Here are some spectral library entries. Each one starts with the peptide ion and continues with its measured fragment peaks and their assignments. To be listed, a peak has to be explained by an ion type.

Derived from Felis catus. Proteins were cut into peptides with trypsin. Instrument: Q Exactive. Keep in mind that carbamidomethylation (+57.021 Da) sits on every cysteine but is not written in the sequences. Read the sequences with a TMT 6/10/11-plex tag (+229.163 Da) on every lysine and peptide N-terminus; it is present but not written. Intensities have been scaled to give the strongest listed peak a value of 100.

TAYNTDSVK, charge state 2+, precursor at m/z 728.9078
230.171; 100 [intact tag] / 303.225; 14 [a(1)] / 331.217; 24 [b(1)] / 376.276; 42 [y(1)] / 475.345; 6 [y(2)] / 562.376; 52 [y(3)] / 677.404; 3 [y(4)] / 719.904; 11 [precursor-H2O 2+] / 720.400; 14 [precursor-NH3 2+] / 780.414; 11 [b(5)] /
895.440; 34 [b(6)] / 982.477; 5 [b(7)] / 1081.540; 4 [b(8)] / 1126.594; 10 [y(8)]
Confidence: confident, 98%

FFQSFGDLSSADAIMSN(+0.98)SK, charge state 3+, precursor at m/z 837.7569
101.072; 7 [imm Q] / 104.053; 6 [imm M] / 120.081; 86 [imm F] / 157.061; 6 [internal SS-H2O] / 159.077; 13 [internal SA] / 175.072; 9 [internal SS] / 187.072; 8 [internal AD] / 201.123; 10 [internal LS] / 230.170; 54 [intact tag] / 235.107; 5 [internal SF] /
258.108; 6 [internal ADA] / 274.103; 14 [internal SAD] / 320.124; 13 [internal FGD] / 345.139; 5 [internal SADA] / 349.241; 6 [a(1)] / 361.135; 17 [internal SSAD] / 376.276; 51 [y(1)] / 377.238; 16 [b(1)] / 407.156; 9 [internal SFGD] / 463.308; 100 [y(2)] /
524.307; 18 [b(2)] / 578.336; 46 [y(3)] / 647.357; 8 [y(4)-H2O] / 652.367; 40 [b(3)] / 665.368; 71 [y(4)] / 721.386; 14 [b(4)-H2O] / 739.398; 39 [b(4)] / 778.398; 10 [y(5)-H2O] / 796.409; 59 [y(5)] / 858.468; 8 [a(5)] /
868.449; 5 [b(5)-H2O] / 886.467; 20 [b(5)] / 909.493; 15 [y(6)] / 943.485; 13 [b(6)] / 1058.515; 96 [b(7)] / 1171.599; 26 [b(8)] / 1258.629; 12 [b(9)] / 1531.717; 6 [b(12)]
Confidence: confident, 99%